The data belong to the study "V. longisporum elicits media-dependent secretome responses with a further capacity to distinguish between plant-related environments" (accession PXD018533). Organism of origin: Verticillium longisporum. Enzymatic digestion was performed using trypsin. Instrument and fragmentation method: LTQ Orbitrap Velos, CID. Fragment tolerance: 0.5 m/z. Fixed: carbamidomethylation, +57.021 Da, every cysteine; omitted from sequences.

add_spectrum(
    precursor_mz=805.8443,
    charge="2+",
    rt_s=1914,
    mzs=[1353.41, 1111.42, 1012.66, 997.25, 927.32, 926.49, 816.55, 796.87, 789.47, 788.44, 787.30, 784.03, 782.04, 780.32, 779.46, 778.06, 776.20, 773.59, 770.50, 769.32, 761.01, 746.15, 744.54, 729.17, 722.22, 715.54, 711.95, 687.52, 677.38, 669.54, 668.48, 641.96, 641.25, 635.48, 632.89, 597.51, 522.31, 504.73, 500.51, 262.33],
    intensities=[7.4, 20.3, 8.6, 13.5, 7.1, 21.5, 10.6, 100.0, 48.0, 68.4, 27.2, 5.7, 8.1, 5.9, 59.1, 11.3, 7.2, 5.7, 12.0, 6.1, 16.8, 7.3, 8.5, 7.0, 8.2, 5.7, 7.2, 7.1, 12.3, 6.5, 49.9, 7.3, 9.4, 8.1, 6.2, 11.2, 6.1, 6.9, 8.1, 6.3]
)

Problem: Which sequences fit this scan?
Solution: QELENAFGSEDEDK
Confidence: almost certain, 99%

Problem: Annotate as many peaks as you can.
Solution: 796.87: precursor-H2O²⁺, 779.46: y7, 668.48: y12-H2O²⁺ or b6-NH3, 926.49: y8, 1111.42: y10, 997.25: y9, 677.38: y12²⁺, 597.51: b5-NH3, 722.22: y6, 635.48: y5, 500.51: b4, 927.32: y8 13C, 262.33: y2, 780.32: y7 13C

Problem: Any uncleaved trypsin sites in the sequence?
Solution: Zero.